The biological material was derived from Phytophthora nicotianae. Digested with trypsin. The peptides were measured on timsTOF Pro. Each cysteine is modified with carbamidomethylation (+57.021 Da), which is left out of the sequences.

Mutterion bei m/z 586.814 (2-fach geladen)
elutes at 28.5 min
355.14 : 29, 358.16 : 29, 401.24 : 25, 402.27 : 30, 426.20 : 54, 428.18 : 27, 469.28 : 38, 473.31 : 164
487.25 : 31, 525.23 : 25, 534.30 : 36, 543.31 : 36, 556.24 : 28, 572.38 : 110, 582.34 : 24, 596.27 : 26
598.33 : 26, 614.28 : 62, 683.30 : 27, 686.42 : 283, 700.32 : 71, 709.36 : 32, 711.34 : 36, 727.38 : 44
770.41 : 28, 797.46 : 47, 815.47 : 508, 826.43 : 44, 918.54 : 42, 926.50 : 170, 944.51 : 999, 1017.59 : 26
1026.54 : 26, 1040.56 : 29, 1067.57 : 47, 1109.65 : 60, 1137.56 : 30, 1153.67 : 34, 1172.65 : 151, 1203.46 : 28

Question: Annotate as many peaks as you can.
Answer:
358.16 → b3+
402.27 → y4+
473.31 → y5+
572.38 → y6+
683.30 → b6-NH3+
686.42 → y7+
700.32 → b6+
797.46 → y8-H2O+
815.47 → y8+
926.50 → y9-H2O+
944.51 → y9+
1040.56 → y10-NH3+

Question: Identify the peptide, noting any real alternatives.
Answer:
  DIEENVAALAK | confident

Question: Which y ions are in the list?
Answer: y4, y5, y6, y7, y8 and y9.

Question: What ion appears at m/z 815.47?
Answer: It is y8+ at m/z 815.47: the last 8 residues (ENVAALAK), charge 1+.

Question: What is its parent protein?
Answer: Cilia- and flagella-associated protein 206 (L916_16592, W2I8E0), residues 230 to 240; number of other genes with the same peptide: 2.